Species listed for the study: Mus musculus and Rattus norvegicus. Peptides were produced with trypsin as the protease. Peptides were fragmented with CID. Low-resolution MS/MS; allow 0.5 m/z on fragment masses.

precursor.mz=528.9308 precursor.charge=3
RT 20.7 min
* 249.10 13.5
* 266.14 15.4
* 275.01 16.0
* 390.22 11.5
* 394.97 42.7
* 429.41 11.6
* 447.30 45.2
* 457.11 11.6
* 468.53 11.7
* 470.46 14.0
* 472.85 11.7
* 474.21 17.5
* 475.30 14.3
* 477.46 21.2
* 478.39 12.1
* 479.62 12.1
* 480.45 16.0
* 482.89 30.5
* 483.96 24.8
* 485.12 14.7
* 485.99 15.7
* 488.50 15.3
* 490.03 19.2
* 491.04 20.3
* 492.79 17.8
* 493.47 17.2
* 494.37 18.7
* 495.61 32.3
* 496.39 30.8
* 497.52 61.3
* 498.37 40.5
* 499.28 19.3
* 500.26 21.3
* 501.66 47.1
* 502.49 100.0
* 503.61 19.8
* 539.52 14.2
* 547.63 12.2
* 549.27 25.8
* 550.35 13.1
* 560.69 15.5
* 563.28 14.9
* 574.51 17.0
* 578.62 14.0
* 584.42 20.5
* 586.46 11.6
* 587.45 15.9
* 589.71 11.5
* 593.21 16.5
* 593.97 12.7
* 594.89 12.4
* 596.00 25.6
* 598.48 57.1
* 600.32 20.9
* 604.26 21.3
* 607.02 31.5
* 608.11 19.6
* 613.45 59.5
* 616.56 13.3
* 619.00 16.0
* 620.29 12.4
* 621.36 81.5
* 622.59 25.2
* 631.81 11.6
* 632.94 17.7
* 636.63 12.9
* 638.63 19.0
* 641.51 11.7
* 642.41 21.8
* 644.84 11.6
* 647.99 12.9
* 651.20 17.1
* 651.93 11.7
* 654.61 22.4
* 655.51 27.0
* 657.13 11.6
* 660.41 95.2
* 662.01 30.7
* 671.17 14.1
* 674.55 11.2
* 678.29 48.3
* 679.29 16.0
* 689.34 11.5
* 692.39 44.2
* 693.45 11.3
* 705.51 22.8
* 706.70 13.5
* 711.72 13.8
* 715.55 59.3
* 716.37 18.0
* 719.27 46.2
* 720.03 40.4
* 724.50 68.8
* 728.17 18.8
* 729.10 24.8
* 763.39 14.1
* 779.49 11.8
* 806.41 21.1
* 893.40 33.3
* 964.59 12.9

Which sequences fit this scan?
HQELLASQENC[Carbamidomethyl]KK
Probability correct: 0.99

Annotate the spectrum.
[(549.27, "y4"), (678.29, "y5"), (806.41, "y6"), (893.40, "y7"), (447.30, "y7^2"), (482.89, "y8^2"), (539.52, "y9^2"), (596.00, "y10^2"), (660.41, "y11^2"), (724.50, "y12^2"), (266.14, "b2"), (621.36, "b5"), (692.39, "b6"), (779.49, "b7"), (390.22, "b7^2"), (249.10, "b2-NH3"), (604.26, "b5-NH3"), (679.29, "y5+i"), (693.45, "b6+i")]

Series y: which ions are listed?
y4, y5, y6, y7, y8, y9, y10, y11 and y12.

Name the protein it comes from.
Nesprin-1 (Syne1, Q6ZWR6, Mus musculus), residues 855 to 867.

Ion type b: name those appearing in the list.
b2, b5, b6 and b7.